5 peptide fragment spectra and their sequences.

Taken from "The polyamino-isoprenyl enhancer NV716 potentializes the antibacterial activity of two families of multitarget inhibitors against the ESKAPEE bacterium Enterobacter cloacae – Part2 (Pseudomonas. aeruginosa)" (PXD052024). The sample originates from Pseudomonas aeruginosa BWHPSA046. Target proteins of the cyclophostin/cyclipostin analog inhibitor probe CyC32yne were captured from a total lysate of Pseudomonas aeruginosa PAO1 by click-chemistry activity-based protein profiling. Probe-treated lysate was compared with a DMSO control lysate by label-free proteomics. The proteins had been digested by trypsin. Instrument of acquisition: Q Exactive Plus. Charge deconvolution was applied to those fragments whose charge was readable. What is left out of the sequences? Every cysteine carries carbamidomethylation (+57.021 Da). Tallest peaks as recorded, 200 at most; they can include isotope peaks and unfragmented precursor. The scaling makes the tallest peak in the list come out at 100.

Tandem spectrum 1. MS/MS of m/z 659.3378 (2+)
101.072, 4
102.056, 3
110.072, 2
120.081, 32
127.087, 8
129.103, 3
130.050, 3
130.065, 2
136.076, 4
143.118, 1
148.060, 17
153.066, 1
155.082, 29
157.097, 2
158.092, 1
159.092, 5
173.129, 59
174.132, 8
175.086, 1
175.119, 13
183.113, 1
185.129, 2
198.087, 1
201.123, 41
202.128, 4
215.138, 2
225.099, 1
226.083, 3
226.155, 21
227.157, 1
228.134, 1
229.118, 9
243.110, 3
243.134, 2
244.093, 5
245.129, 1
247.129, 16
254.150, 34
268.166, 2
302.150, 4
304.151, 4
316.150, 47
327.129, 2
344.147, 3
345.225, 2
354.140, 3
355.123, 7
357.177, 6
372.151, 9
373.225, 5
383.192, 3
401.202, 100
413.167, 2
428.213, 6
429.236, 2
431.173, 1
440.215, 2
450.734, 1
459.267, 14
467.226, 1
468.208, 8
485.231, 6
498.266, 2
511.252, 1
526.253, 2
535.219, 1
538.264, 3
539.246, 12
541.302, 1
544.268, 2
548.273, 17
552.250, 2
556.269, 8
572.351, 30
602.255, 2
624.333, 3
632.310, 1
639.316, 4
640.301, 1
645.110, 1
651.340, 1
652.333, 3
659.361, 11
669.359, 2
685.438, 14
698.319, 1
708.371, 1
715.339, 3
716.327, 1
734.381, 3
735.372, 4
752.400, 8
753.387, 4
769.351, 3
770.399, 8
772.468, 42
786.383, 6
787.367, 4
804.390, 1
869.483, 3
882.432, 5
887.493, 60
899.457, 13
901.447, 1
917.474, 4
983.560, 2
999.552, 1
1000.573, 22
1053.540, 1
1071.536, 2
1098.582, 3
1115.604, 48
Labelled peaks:
m/z 148.060: y(1)+
m/z 247.129: y(2)+
m/z 304.151: y(3)+
m/z 401.202: y(4)+
m/z 548.273: y(5)+
m/z 243.110: b(2)+
m/z 372.151: b(3)+
m/z 485.231: b(4)+
m/z 556.269: b(5)+
m/z 669.359: b(6)+
m/z 770.399: b(7)+
m/z 917.474: b(8)+
m/z 1071.536: b(10)+
m/z 130.050: y(1)-H2O+
m/z 229.118: y(2)-H2O+
m/z 383.192: y(4)-H2O+
m/z 225.099: b(2)-H2O+
m/z 226.083: b(2)-NH3+
m/z 354.140: b(3)-H2O+
m/z 355.123: b(3)-NH3+
m/z 467.226: b(4)-H2O+
m/z 468.208: b(4)-NH3+
m/z 538.264: b(5)-H2O+
m/z 539.246: b(5)-NH3+
m/z 651.340: b(6)-H2O+
m/z 652.333: b(6)-NH3+
m/z 752.400: b(7)-H2O+
m/z 753.387: b(7)-NH3+
m/z 899.457: b(8)-H2O+
m/z 1053.540: b(10)-H2O+
m/z 101.072: a(1)+
m/z 254.150: int(PGV)
m/z 302.150: int(FPG)
m/z 357.177: int(NEL)
m/z 428.213: int(NELA)
m/z 102.056: imm(E)
m/z 120.081: imm(F)
Sequences that fit:
1. QNELALTFPGVE 0.99
Error: -0.1 ppm
Explained intensity: 38%
Bonds covered: 10 of 11

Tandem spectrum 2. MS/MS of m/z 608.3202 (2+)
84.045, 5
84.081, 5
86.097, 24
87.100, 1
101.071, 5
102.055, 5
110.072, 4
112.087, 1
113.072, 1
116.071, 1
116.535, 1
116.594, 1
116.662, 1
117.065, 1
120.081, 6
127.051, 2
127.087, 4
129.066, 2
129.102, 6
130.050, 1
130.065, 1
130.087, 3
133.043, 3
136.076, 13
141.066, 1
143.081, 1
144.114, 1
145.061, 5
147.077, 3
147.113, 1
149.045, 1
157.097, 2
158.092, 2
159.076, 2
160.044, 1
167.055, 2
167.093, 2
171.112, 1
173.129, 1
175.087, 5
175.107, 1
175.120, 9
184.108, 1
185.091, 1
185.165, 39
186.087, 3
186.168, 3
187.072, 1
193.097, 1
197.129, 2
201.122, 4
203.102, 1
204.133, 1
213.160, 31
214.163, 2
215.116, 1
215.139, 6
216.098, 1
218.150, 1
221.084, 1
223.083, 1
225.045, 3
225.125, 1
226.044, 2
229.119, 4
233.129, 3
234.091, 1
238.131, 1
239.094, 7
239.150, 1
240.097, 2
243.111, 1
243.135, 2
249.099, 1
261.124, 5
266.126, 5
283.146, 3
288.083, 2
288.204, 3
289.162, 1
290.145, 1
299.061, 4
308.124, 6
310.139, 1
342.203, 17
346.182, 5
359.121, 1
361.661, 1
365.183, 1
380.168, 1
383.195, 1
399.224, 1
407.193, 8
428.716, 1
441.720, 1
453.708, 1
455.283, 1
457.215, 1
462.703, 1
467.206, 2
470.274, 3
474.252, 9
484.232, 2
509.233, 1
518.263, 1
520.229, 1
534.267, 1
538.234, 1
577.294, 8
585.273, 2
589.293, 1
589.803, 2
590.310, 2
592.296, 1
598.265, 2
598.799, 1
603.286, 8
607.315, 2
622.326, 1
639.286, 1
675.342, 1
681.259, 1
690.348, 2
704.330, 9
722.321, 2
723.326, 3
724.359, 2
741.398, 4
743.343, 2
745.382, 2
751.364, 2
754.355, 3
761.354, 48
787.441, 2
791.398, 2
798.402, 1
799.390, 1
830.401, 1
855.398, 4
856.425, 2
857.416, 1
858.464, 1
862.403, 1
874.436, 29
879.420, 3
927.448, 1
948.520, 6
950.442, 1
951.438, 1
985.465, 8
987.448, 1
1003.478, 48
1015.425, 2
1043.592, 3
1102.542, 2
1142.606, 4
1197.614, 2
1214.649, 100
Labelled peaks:
m/z 175.120: y(1)+
m/z 289.162: y(2)+
m/z 346.182: y(3)+
m/z 603.286: y(5)+
m/z 704.330: y(6)+
m/z 761.354: y(7)+
m/z 874.436: y(8)+
m/z 1003.478: y(9)+
m/z 1102.542: y(10)+
m/z 213.160: b(2)+
m/z 342.203: b(3)+
m/z 455.283: b(4)+
m/z 158.092: y(1)-NH3+
m/z 457.215: y(4)-NH3+
m/z 585.273: y(5)-H2O+
m/z 743.343: y(7)-H2O+
m/z 856.425: y(8)-H2O+
m/z 857.416: y(8)-NH3+
m/z 428.716: y(8)-H2O++
m/z 985.465: y(9)-H2O+
m/z 185.165: a(2)+
m/z 141.066: int(GT-H2O)
m/z 159.076: int(GT)
m/z 171.112: int(LG)
m/z 186.087: int(QG)
m/z 201.122: int(VE-CO)
m/z 215.139: int(EL-CO)
m/z 225.125: int(EL-H2O)
m/z 229.119: int(VE)
m/z 243.135: int(EL)
m/z 399.224: int(VELG)
m/z 84.045: imm(E-H2O)
m/z 86.097: imm(L/I)
m/z 101.071: imm(Q)
m/z 102.055: imm(E)
m/z 112.087: imm(R-NH3)
m/z 87.100: imm(L/I) iso1
m/z 186.168: a(2)+ iso1
m/z 214.163: b(2)+ iso1
Sequences that fit:
1. LVELGTEQGNR 0.99
Error: +0.3 ppm
Explained intensity: 48%
Bonds covered: 9 of 10

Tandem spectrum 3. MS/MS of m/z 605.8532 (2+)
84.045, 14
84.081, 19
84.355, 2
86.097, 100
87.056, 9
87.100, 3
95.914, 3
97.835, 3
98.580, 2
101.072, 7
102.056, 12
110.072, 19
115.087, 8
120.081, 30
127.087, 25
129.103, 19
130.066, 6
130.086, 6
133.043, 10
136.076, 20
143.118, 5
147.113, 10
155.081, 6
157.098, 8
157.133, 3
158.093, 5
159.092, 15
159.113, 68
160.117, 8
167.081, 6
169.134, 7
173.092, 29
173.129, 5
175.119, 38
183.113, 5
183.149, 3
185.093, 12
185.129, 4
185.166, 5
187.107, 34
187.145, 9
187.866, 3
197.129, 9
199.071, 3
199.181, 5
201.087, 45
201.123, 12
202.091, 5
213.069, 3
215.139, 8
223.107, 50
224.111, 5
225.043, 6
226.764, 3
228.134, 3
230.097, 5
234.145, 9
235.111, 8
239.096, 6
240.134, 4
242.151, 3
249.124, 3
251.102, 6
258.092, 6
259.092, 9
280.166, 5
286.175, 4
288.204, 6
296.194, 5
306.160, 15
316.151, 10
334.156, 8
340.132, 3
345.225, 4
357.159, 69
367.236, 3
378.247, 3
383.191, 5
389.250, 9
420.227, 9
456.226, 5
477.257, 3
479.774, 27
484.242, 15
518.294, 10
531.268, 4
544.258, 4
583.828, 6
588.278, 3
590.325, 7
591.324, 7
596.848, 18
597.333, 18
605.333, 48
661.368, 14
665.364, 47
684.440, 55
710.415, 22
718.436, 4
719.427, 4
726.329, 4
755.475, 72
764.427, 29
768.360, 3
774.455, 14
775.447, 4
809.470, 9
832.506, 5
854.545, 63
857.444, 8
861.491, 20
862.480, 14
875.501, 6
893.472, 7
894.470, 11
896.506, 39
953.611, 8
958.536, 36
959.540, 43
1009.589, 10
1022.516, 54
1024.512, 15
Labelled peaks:
m/z 175.119: y(1)+
m/z 288.204: y(2)+
m/z 684.440: y(6)+
m/z 755.475: y(7)+
m/z 378.247: y(7)++
m/z 854.545: y(8)+
m/z 953.611: y(9)+
m/z 258.092: b(2)+
m/z 357.159: b(3)+
m/z 456.226: b(4)+
m/z 158.093: y(1)-NH3+
m/z 133.043: a(1)+
m/z 230.097: a(2)+
m/z 596.848: precursor-H2O++
m/z 597.333: precursor-NH3++
m/z 296.194: int(PVV)
m/z 367.236: int(PVVA)
m/z 86.097: imm(L/I)
m/z 87.100: imm(L/I) iso1
Sequences that fit:
1. CPVVAPLSVLR 0.99
Error: +1.2 ppm
Explained intensity: 28%
Bonds covered: 6 of 10

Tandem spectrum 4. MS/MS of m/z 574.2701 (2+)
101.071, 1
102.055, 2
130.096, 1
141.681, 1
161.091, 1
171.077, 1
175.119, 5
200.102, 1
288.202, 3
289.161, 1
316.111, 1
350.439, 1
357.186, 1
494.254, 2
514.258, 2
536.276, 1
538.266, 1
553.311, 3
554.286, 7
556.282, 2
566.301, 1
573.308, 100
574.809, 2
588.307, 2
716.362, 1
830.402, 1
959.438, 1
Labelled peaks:
m/z 175.119: y(1)+
m/z 288.202: y(2)+
m/z 588.307: y(5)+
m/z 716.362: y(6)+
m/z 830.402: y(7)+
m/z 959.438: y(8)+
m/z 514.258: y(4)-NH3+
m/z 171.077: b(2)-H2O+
m/z 161.091: a(2)+
m/z 101.071: imm(Q)
m/z 102.055: imm(E)
Sequences that fit:
1. TSENQGQDLR 0.99
Error: -0.8 ppm
Explained intensity: 14%
Bonds covered: 6 of 9

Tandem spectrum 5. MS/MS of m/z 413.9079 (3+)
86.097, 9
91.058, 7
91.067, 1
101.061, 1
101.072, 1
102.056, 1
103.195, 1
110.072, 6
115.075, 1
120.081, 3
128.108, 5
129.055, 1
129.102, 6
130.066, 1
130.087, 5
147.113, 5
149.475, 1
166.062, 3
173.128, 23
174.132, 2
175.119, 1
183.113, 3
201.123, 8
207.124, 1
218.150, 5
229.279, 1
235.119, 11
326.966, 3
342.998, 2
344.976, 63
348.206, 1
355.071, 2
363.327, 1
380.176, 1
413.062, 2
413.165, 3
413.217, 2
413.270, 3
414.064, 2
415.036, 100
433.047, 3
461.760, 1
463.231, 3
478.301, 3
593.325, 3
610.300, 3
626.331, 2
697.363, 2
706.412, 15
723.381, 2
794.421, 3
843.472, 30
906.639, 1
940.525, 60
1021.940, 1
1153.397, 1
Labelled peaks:
m/z 147.113: y(1)+
m/z 218.150: y(2)+
m/z 478.301: y(4)+
m/z 593.325: y(5)+
m/z 706.412: y(6)+
m/z 843.472: y(7)+
m/z 940.525: y(8)+
m/z 201.123: b(2)+
m/z 129.102: y(1)-H2O+
m/z 130.087: y(1)-NH3+
m/z 461.760: y(8)-H2O++
m/z 183.113: b(2)-H2O+
m/z 173.128: a(2)+
m/z 207.124: int(PH-CO)
m/z 235.119: int(PH)
m/z 463.231: int(PHID)
m/z 610.300: int(PHIDF)
m/z 723.381: int(PHIDFL)
m/z 86.097: imm(L/I)
m/z 110.072: imm(H)
m/z 120.081: imm(F)
m/z 174.132: a(2)+ iso1
Sequences that fit:
1. VTVPHIDFLAK 0.99
Error: -0.4 ppm
Explained intensity: 48%
Bonds covered: 8 of 10